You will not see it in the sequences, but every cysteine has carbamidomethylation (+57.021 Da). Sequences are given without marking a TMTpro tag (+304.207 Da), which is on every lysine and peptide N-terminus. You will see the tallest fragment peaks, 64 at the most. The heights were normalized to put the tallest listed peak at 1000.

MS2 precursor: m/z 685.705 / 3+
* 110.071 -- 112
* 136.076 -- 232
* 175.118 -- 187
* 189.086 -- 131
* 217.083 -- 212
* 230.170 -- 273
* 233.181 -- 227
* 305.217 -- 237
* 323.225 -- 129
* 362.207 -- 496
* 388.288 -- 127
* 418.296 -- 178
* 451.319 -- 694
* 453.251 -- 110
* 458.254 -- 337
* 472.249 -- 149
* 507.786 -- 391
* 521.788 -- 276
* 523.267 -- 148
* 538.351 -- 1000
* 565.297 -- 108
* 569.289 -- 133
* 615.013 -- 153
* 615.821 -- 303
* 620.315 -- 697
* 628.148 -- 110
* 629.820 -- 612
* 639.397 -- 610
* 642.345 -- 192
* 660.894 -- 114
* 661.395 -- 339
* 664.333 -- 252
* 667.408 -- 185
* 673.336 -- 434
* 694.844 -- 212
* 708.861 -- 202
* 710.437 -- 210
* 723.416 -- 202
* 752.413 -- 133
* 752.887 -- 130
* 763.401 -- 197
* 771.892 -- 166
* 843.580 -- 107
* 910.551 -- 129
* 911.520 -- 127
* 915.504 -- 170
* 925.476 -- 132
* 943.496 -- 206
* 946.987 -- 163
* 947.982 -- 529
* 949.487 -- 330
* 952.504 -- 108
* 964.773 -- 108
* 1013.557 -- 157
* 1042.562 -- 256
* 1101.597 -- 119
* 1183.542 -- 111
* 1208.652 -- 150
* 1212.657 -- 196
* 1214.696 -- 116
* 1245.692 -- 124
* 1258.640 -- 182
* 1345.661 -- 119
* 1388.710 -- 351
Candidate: RFDGYVSESATSK (confident)
PTMs: only the fixed ones
Elemental formula: C78[13C]14H145N19[15N]4O29
Monoisotopic mass: 2054.0930 Da
Share of listed intensity explained: 47%
Taxon: Homo sapiens
Precursor neutral mass: 2054.093 Da
Order taken from the database: R1-D3, G4-Y5
Annotated peaks: 451.32 y1 +K, 538.35 y2 +S, 639.40 y3 +T, 710.44 y4 +A, 1013.56 y7 +SES, 723.42 b3 +RFD, 362.21 b3++, 943.50 b5 +GY, 472.25 b5++, 1042.56 b6 +V, 521.79 b6++, 565.30 b7++ +S, 1258.64 b8 +E, 629.82 b8++, 1345.66 b9 +S, 673.34 b9++, 708.86 b10++ +A, 763.40 b4-NH3, 925.48 b5-H2O, 664.33 b9-H2O++, 915.50 a5, 189.09 int(TS), 217.08 int(SE), 136.08 Imm-Y

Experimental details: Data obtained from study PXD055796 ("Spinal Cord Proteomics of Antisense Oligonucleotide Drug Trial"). The sample originates from Homo sapiens. Sample details: run type: fraction series; material: spinal cord tissue; extract: high-pH reversed-phase peptide fraction; fraction: 86. For digestion, trypsin was used. Fragment spectra were generated by HCD and measured on Orbitrap Astral.